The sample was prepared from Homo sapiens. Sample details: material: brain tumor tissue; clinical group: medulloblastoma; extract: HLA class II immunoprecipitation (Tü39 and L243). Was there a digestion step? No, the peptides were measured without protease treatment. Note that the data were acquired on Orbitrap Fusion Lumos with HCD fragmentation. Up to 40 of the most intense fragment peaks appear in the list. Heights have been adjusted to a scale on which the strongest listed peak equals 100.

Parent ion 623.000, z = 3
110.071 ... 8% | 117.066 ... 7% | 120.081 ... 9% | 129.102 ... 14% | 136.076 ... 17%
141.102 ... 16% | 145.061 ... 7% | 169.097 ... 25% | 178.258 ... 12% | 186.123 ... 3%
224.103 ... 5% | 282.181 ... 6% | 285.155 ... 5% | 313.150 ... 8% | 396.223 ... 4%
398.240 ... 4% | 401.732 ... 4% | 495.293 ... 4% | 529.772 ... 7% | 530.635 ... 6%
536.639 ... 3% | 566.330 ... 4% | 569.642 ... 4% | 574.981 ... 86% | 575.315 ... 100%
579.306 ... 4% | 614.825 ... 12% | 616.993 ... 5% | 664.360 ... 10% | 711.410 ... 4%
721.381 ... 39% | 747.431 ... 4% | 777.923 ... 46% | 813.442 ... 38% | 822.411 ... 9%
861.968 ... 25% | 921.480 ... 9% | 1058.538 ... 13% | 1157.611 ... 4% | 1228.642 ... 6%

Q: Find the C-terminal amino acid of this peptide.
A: Aspartate [D].

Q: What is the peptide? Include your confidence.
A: GSPAINVAVHVFRKAADD (very high, 99%)

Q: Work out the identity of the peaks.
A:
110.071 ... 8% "Imm-H" | 117.066 ... 7% "a2" | 120.081 ... 9% "Imm-F" | 129.102 ... 14% "none" | 136.076 ... 17% "none"
141.102 ... 16% "internal PA-28" | 145.061 ... 7% "b2" | 169.097 ... 25% "internal PA" | 178.258 ... 12% "none" | 186.123 ... 3% "none"
224.103 ... 5% "b3-18" | 282.181 ... 6% "internal PAI" | 285.155 ... 5% "a4" | 313.150 ... 8% "b4" | 396.223 ... 4% "internal PAIN"
398.240 ... 4% "internal AINV" | 401.732 ... 4% "none" | 495.293 ... 4% "internal PAINV" | 529.772 ... 7% "y9^2+" | 530.635 ... 6% "none"
536.639 ... 3% "none" | 566.330 ... 4% "internal PAINVA" | 569.642 ... 4% "none" | 574.981 ... 86% "y16^3+" | 575.315 ... 100% "y16^3+ isotope"
579.306 ... 4% "y10^2+" | 614.825 ... 12% "y11^2+" | 616.993 ... 5% "p-18^3+" | 664.360 ... 10% "y12^2+" | 711.410 ... 4% "none"
721.381 ... 39% "y13^2+" | 747.431 ... 4% "none" | 777.923 ... 46% "y14^2+" | 813.442 ... 38% "y15^2+" | 822.411 ... 9% "y7"
861.968 ... 25% "y16^2+" | 921.480 ... 9% "y8" | 1058.538 ... 13% "y9" | 1157.611 ... 4% "y10" | 1228.642 ... 6% "y11"